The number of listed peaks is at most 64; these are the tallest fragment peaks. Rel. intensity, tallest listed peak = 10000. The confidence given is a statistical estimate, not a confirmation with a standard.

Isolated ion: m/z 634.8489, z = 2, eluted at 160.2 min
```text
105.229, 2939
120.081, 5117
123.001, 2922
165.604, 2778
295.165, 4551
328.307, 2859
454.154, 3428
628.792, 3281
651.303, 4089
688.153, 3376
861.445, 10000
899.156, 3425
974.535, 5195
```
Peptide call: STHPDLPLILY
Est. probability: 0.85
Chemical formula: C60H93N13O17
Theoretical neutral mass: 1267.6812 Da
Matched intensity: 44%
Backbone bonds with an ion: 3 of 10
Source protein: Uroporphyrinogen decarboxylase (LOC112285733, A0A2K1K7K0)
Organism: Physcomitrium patens
Precursor neutral mass: 1267.683 Da
Peak labels: y2 (295.165), b6 (651.303), b8 (861.445), b9 (974.535)

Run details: The sample under study is from Physcomitrium patens. The enzyme used for digestion was trypsin. Acquisition: HCD on Q Exactive.